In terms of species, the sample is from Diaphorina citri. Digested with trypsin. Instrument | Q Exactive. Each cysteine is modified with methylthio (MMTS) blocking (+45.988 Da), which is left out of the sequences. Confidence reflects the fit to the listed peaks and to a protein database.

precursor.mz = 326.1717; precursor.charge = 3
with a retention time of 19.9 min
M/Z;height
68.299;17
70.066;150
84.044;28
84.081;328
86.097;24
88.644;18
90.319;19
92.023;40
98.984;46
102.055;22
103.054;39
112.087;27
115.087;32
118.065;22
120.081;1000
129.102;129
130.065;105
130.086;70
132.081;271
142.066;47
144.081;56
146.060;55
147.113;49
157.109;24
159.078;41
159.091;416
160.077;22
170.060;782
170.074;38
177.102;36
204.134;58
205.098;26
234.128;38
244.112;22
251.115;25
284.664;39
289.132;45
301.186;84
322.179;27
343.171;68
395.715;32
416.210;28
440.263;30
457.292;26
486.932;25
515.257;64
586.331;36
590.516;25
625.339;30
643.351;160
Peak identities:
| m/z | ion |
|---|---|
| 70.07 | imm(P) |
| 84.04 | imm(E-H2O) |
| 84.08 | imm(K-NH3) |
| 102.06 | imm(E) |
| 112.09 | imm(R-NH3) |
| 120.08 | imm(F) |
| 129.10 | y(1)-H2O |
| 130.09 | y(1)-NH3 |
| 147.11 | y(1) |
| 159.09 | imm(W) |
| 177.10 | int(FG-CO) |
| 204.13 | y(2) |
| 205.10 | int(FG) |
| 284.66 | y(5)-H2O^2+ |
| 301.19 | y(3) |
| 322.18 | y(6)^2+ |
| 343.17 | int(GER) |
| 395.72 | y(7)^2+ |
| 440.26 | y(4)-NH3 |
| 457.29 | y(4) |
| 586.33 | y(5) |
| 625.34 | y(6)-H2O |
| 643.35 | y(6) |
Ranked matches:
1. WFGERPGK, 0.99
Modifications: none; Theoretical neutral mass: 975.4926 Da; Explained intensity: 59%; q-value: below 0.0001; Measured neutral mass: 975.493 Da